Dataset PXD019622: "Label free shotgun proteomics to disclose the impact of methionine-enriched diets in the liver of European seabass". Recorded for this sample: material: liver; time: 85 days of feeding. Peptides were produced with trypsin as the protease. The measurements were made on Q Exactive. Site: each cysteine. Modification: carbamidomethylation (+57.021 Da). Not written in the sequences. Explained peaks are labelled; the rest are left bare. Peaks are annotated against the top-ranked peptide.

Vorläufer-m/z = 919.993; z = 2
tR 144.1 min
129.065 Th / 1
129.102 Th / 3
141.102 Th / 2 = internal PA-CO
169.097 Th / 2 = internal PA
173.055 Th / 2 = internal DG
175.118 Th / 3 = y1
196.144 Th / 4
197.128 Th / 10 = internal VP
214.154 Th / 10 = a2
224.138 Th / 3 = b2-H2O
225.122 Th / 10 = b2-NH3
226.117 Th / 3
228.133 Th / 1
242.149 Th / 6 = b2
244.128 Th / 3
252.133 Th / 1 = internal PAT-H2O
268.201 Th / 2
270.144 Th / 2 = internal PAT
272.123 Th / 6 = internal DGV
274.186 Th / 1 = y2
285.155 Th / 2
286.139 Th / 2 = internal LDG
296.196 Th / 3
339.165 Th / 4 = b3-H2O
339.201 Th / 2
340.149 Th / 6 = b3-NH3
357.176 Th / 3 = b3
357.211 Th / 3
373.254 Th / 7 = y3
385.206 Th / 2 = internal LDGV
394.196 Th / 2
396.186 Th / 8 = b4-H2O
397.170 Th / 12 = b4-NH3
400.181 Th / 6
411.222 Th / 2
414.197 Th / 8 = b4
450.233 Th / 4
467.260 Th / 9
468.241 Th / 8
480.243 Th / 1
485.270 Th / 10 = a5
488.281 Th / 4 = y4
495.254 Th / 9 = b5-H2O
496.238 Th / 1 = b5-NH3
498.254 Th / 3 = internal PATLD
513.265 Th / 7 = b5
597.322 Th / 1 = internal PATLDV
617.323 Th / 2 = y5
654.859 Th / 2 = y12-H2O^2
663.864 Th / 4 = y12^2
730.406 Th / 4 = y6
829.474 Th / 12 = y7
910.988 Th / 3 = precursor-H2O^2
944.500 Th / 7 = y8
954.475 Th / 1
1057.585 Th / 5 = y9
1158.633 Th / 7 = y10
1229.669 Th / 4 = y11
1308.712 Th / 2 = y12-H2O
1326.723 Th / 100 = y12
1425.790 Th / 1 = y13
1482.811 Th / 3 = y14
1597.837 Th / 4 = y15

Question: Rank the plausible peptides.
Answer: QLDGVPATLDVLEDVVR (prob. 0.99)

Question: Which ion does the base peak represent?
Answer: At m/z 1326.723 the ion is y12, which denotes the last 12 residues (PATLDVLEDVVR), charge 1+.

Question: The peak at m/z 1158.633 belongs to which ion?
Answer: The m/z 1158.633 peak is y10, meaning the last 10 residues (TLDVLEDVVR), charge 1+.

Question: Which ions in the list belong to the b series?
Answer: b2, b3, b4 and b5.